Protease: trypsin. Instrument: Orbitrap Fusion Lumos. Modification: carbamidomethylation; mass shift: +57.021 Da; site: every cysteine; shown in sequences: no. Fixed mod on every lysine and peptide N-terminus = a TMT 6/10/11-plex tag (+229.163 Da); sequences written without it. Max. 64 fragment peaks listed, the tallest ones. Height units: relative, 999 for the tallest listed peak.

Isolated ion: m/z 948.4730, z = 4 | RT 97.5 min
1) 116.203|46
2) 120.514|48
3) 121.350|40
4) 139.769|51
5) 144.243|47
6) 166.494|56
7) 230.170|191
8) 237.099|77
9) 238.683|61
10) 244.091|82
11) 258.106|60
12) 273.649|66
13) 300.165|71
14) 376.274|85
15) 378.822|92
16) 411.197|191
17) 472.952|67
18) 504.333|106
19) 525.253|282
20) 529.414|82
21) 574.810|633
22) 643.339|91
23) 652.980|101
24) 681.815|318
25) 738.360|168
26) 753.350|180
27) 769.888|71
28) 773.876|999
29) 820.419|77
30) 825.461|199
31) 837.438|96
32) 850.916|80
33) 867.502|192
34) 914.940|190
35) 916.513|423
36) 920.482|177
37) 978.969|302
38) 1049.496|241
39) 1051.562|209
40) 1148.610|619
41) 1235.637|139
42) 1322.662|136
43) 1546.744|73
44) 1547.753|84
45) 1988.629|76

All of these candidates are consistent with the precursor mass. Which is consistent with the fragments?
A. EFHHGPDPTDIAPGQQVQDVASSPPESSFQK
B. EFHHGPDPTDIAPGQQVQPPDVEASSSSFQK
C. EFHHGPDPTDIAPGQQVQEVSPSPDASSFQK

Answer: A (EFHHGPDPTDIAPGQQVQDVASSPPESSFQK). b and y ions with a match: 19 for A, 14 for B and 14 for C.

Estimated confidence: 99%
Assignments:
230.17  cleaved tag
244.09  int. QD
376.27  y1
411.20  int. PGQQ
504.33  y2
525.25  b7 2+
574.81  y8 2+
643.34  b3
652.98  b16 3+
681.82  b10 2+
738.36  b11 2+
773.88  b12 2+
825.46  y5
850.92  b14 2+
914.94  b15 2+
978.97  b16 2+
1049.50  b7
1051.56  y7
1148.61  y8
1235.64  y9
1322.66  y10
1546.74  b12
1547.75  b12 isotope